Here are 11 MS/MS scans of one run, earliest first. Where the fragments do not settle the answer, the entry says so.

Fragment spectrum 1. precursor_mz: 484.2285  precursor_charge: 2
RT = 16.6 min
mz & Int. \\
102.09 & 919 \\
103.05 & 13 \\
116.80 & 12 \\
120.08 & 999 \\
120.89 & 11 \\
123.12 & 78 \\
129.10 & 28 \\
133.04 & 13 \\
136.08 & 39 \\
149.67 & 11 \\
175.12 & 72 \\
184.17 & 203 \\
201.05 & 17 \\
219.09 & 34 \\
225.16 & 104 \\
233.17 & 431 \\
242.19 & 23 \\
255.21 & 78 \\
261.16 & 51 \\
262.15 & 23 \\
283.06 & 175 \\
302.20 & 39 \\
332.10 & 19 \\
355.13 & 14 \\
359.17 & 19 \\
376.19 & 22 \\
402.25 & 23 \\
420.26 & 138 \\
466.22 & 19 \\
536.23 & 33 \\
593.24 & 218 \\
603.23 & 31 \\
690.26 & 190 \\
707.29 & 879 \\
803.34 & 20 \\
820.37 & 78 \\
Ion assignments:
175.12,y1 +R
262.15,y2 +S
376.19,y3 +N
536.23,y4 +C[Carbamidomethyl]
593.24,y5 +G
707.29,y6 +N
820.37,y7 +L
261.16,b2 +FL
359.17,y3-NH3
690.26,y6-NH3
803.34,y7-NH3
233.17,a2
120.08,F immonium
133.04,C(cam) immonium
Hits: {"FLNGC[Carbamidomethyl]NSR": "90%"}
Residues whose order the peaks leave open: none

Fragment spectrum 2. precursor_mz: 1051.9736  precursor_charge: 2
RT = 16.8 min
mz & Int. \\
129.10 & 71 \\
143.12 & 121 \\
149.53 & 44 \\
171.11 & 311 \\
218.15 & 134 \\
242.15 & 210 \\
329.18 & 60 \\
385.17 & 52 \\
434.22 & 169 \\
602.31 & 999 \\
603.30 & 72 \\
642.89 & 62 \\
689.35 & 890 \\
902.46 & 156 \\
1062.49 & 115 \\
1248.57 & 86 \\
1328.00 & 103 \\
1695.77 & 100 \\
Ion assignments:
218.15,y2 +AK
434.22,y4 +SE
602.31,y6 +PA
689.35,y7 +S
902.46,y9 +NV
1062.49,y10 +C[Carbamidomethyl]
171.11,b2 +AV
242.15,b3 +A
129.10,y1-H2O
329.18,y3-H2O
143.12,a2
385.17,int. PASE
Hits: {"AVAAGNEDQNAC[Carbamidomethyl]NVSPASEAK": "90%"}
Source protein: Peptidase S8 and S53 subtilisin kexin sedolisin, putative (ACA1_223330, L8GSQ9)
Species: Acanthamoeba castellanii
Residues whose order the peaks leave open: A1-V2, A4-A11, N13-V14, P16-A17, S18-E19, A20-K21

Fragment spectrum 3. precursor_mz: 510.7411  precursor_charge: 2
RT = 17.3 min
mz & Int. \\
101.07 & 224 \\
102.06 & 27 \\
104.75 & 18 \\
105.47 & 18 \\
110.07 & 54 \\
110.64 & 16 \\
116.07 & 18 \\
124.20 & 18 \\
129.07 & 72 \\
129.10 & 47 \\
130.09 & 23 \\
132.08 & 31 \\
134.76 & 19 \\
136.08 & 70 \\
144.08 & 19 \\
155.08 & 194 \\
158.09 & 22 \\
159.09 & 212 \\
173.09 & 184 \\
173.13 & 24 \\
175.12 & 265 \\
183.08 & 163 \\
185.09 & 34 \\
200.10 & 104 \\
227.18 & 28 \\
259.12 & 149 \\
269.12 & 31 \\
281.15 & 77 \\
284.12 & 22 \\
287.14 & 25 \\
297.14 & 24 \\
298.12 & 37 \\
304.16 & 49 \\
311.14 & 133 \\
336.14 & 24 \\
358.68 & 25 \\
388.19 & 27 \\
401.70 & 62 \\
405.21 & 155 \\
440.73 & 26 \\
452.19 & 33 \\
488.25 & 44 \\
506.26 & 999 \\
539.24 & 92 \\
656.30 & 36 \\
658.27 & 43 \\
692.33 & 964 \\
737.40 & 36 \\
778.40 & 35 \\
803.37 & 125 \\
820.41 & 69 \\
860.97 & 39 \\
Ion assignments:
175.12,y1 +R
304.16,y2 +E
405.21,y3 +T
506.26,y4 +T
692.33,y5 +W
158.09,y1-NH3
388.19,y3-NH3
488.25,y4-H2O
803.37,y6-NH3
401.70,y6-H2O²⁺
183.08,b2-H2O
311.14,b3-H2O
102.06,a1
173.09,a2
200.10,int. AQ
101.07,Q immonium
159.09,W immonium
Hits: {"EAQWTTER": "99%"}
Source protein: Nuclease domain containing protein (ACA1_023820, L8GSF0)
Species: Acanthamoeba castellanii
Residues whose order the peaks leave open: E1-Q3

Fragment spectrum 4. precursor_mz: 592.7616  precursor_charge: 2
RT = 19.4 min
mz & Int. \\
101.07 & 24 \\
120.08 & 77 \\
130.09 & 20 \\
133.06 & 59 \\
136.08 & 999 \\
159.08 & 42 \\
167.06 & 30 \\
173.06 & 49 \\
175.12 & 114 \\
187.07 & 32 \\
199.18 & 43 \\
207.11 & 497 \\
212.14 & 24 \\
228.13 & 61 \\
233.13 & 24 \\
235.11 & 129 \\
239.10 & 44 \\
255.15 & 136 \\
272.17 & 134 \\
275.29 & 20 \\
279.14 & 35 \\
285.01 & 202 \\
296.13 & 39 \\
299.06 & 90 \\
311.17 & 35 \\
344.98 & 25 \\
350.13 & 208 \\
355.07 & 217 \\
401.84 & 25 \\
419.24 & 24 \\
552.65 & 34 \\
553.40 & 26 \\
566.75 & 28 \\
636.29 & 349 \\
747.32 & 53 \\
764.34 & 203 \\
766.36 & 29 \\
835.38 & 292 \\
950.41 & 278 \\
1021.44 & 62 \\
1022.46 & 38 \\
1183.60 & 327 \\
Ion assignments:
175.12,y1 +R
272.17,y2 +P
419.24,y3 +F
636.29,y5 +GC[Carbamidomethyl]
764.34,y6 +Q
835.38,y7 +A
950.41,y8 +D
1021.44,y9 +A
235.11,b2 +YA
350.13,b3 +D
255.15,y2-NH3
747.32,y6-NH3
207.11,a2
159.08,int. AD-CO
187.07,int. AD
101.07,Q immonium
120.08,F immonium
136.08,Y immonium
Hits: {"YADAQGC[Carbamidomethyl]FPR": "99%"}
Residues whose order the peaks leave open: G6-C7

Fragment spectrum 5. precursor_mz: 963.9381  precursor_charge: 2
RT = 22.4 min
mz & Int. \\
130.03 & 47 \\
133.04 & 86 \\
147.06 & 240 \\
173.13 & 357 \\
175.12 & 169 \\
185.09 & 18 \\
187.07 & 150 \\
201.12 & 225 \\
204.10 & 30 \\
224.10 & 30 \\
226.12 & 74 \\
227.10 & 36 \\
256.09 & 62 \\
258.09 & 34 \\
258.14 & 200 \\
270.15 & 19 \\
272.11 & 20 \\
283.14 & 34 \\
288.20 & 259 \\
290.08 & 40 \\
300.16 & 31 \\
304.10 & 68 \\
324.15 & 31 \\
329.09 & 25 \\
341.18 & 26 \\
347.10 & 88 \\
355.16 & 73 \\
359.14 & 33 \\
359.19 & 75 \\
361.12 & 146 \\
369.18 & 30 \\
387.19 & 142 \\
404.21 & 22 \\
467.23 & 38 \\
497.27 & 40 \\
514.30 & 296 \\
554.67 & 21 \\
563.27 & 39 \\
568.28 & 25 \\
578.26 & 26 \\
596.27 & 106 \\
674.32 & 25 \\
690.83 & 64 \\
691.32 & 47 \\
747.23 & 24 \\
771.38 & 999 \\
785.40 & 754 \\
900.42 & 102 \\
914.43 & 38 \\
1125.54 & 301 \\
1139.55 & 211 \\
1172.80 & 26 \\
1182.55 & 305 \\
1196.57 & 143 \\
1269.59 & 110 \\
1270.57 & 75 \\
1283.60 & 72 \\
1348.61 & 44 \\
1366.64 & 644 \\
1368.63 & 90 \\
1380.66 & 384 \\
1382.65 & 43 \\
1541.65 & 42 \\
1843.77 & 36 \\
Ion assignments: none made
Hits: no reliable match

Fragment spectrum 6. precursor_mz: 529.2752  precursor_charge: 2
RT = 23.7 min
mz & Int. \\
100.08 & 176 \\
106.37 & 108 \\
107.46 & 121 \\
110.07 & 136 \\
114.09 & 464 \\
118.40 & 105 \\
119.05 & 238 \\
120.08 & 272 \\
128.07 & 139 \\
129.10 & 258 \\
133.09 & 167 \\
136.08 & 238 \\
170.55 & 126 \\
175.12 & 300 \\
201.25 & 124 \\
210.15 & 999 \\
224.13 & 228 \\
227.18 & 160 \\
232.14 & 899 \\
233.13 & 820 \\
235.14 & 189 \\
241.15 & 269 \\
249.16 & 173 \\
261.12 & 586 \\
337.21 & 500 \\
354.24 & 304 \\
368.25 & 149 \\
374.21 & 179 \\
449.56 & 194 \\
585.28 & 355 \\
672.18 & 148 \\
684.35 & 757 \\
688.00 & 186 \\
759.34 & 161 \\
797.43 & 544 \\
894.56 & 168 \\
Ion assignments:
175.12,y1 +R
232.14,y2 +G
585.28,y5 +THD
684.35,y6 +V
797.43,y7 +L
261.12,b2 +PY
374.21,b3 +L
233.13,a2
110.07,H immonium
136.08,Y immonium
Hits: {"PYLVTHDGR": "99%"}
Source protein: 40S ribosomal protein S4 (ACA1_097000, L8GJ32)
Species: Acanthamoeba castellanii
Residues whose order the peaks leave open: P1-Y2, T5-D7

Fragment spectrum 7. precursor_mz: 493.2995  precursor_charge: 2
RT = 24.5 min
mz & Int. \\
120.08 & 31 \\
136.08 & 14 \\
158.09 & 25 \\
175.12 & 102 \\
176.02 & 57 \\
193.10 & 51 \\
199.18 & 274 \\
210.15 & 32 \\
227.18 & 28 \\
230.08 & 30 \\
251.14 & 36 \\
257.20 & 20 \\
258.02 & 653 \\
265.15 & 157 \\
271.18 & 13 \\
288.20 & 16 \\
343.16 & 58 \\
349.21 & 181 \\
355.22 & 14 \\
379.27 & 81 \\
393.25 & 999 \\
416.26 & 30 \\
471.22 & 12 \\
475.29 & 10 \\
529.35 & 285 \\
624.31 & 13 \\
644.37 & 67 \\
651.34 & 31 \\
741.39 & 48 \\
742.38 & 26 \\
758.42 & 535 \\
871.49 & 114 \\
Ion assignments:
175.12,y1 +R
288.20,y2 +L
416.26,y3 +Q
529.35,y4 +L
644.37,y5 +D
758.42,y6 +N
871.49,y7 +I
227.18,b2 +II
158.09,y1-NH3
271.18,y2-NH3
741.39,y6-NH3
199.18,a2
343.16,int. IND
471.22,int. NDLQ
Hits: {"IINDLQLR at M+1": "99%"}
Source protein: S-adenosylmethionine synthase (ACA1_091670, L8GI71)
Species: Acanthamoeba castellanii
Residues whose order the peaks leave open: none

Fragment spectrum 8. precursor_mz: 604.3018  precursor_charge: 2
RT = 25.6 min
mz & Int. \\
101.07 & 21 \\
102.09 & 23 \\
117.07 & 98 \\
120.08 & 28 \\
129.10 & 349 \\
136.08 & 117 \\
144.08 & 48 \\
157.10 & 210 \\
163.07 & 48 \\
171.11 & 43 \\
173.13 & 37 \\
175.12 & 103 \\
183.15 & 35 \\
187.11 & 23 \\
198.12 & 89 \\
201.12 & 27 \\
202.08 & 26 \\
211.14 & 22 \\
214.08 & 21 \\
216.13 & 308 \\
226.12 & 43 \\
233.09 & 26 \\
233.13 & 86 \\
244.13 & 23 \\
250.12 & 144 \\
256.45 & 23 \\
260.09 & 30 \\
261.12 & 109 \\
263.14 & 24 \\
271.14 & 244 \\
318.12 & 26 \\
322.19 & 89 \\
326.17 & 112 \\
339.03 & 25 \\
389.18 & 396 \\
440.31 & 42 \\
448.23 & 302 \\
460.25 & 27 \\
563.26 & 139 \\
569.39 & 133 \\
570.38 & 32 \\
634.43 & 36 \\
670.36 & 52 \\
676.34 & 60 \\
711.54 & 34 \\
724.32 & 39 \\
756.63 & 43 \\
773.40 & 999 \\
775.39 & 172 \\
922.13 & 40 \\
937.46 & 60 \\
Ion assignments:
175.12,y1 +R
448.23,y3 +IC[Carbamidomethyl]
563.26,y4 +D
676.34,y5 +I
773.40,y6 +P
157.10,b2 +GV
271.14,b3 +N
318.12,y2-NH3
129.10,a2
183.15,int. PI-CO
211.14,int. PI
233.13,int. YP-CO
261.12,int. YP
326.17,int. PID
136.08,Y immonium
Hits: {"GVNYPIDIC[Carbamidomethyl]R at M+1": "99%"}
Source protein: Diacylglycerol kinase catalytic domain containing protein (ACA1_212350, L8GPC0)
Species: Acanthamoeba castellanii
Residues whose order the peaks leave open: G1-V2, I8-C9

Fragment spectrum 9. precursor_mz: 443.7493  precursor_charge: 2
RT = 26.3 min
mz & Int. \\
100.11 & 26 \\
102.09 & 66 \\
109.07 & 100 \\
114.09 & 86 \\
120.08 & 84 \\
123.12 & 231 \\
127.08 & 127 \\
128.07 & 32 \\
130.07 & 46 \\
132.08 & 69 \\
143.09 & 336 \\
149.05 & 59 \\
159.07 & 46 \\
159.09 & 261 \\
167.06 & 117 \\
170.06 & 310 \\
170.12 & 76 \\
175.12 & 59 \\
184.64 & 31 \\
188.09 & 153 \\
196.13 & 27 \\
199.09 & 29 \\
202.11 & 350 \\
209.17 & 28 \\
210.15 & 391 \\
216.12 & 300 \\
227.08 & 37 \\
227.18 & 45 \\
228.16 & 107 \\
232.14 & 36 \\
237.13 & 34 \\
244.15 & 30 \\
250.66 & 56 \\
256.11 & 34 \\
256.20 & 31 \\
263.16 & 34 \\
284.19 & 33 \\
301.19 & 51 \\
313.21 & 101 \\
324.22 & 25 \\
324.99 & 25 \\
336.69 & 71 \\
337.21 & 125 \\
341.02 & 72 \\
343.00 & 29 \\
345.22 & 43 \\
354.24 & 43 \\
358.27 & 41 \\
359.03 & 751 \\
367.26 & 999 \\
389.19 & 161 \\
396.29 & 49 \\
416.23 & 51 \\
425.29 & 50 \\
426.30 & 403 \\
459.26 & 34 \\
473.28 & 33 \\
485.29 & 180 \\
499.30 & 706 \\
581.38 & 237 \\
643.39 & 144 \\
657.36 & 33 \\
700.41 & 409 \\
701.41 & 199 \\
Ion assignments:
175.12,y1 +R
232.14,y2 +G
345.22,y3 +L
473.28,y4 +Q
643.39,y6 +GL
700.41,y7 +G
159.09,W immonium
Hits: {"WGGLQLGR": "90%"}
Source protein: 60S ribosomal protein L7a (ACA1_271300, L8GNH8)
Species: Acanthamoeba castellanii
Residues whose order the peaks leave open: G3-L4

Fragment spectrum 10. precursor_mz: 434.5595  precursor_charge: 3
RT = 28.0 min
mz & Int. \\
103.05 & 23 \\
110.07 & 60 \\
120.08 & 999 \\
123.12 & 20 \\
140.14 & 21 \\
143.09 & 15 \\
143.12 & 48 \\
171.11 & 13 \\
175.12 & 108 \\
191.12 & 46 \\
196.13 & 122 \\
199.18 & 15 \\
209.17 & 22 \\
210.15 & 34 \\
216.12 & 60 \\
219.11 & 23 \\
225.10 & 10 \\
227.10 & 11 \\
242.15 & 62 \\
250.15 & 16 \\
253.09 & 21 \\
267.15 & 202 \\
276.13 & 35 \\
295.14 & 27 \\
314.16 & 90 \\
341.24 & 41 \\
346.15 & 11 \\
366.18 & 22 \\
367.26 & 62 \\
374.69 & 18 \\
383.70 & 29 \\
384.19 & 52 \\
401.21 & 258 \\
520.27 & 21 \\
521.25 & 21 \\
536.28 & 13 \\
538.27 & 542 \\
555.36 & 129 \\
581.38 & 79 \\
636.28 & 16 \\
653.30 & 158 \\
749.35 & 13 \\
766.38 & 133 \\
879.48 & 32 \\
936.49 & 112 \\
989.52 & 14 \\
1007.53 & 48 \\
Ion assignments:
175.12,y1 +R
401.21,y3 +PE
538.27,y4 +H
653.30,y5 +D
766.38,y6 +L
383.70,y6²⁺
879.48,y7 +L
936.49,y8 +G
1007.53,y9 +A
295.14,b2 +FF
366.18,b3 +A
536.28,b5 +GL
384.19,y3-NH3
520.27,y4-H2O
521.25,y4-NH3
636.28,y5-NH3
749.35,y6-NH3
374.69,y6-H2O²⁺
989.52,y9-H2O
267.15,a2
143.12,int. GL-CO
171.11,int. GL
191.12,int. FA-CO
219.11,int. FA
225.10,int. DH-CO
227.10,int. PE
242.15,int. AGL
253.09,int. DH
276.13,int. FAG
110.07,H immonium
120.08,F immonium
Hits: {"FFAGLLDHPER": "99%"}
Source protein: HAM1-like N-terminal domain-containing protein (ACA1_157970, L8H976)
Species: Acanthamoeba castellanii
Residues whose order the peaks leave open: P9-E10

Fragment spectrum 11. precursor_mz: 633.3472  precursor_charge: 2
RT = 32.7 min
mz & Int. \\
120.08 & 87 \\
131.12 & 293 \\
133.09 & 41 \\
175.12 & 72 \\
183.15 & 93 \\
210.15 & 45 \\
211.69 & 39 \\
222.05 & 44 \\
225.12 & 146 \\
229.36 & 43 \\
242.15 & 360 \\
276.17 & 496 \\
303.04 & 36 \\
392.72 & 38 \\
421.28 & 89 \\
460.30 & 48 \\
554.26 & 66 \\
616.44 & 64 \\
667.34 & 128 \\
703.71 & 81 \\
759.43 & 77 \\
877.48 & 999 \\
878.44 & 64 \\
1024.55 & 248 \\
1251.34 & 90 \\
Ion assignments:
175.12,y1 +R
276.17,y2 +T
554.26,y4 +YD
667.34,y5 +I
877.48,y7 +PI
1024.55,y8 +F
242.15,b2 +LQ
225.12,b2-NH3
120.08,F immonium
Hits: {"LQFPIIYDTR": "99%"}
Source protein: Prohibitin (ACA1_291550, L8HJF7)
Species: Acanthamoeba castellanii
Residues whose order the peaks leave open: L1-Q2, P4-I5, Y7-D8

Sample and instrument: Sample species: Acanthamoeba castellanii str. Neff. Proteomic identification of cyst wall proteins of Acanthamoeba castellanii from purified mature cyst walls. Biological replicates were digested in solution or in gel with trypsin or chymotrypsin and analysed by LC-MS/MS to identify lectin families. Sample conditions: strain: Neff; material: purified mature cyst walls. Protein digestion was performed with trypsin.